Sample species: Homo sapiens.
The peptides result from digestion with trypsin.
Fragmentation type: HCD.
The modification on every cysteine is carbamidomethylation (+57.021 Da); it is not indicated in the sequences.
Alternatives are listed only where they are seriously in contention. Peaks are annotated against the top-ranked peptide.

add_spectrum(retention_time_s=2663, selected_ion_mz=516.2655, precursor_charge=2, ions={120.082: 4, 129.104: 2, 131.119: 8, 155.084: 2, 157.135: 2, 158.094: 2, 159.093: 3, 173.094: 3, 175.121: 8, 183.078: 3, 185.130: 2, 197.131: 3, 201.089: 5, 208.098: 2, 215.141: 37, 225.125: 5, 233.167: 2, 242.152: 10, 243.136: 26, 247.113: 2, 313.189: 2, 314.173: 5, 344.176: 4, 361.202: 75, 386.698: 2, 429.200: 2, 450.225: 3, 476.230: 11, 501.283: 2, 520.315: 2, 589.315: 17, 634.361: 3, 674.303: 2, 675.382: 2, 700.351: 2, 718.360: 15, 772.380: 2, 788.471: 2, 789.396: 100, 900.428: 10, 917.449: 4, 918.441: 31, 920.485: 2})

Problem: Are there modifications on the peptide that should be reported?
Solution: Yes. What should be reported: deamidation on Q2.

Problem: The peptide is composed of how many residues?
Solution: Its length is 8 residues.

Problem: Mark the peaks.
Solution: 175.121: y_1 +R, 361.202: y_2 +W, 476.230: y_3 +D, 589.315: y_4 +L, 718.360: y_5 +E, 789.396: y_6 +A, 918.441: y_7 +Q[+0.9840], 243.136: b_2 +IQ[+0.9840], 314.173: b_3 +A, 158.094: y_1-NH3, 344.176: y_2-NH3, 700.351: y_5-H2O, 900.428: y_7-H2O, 225.125: b_2-H2O, 215.141: a_2, 173.094: int(Q[+0.9840]A-CO), 201.089: int(Q[+0.9840]A), 429.200: int(AELD), 159.093: Imm-W

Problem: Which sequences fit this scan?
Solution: IQ[+0.9840]AELDWR - confident

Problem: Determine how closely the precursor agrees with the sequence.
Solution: Calc. m/z 516.2615, error +7.8 ppm.

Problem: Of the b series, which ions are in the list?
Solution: b2 and b3.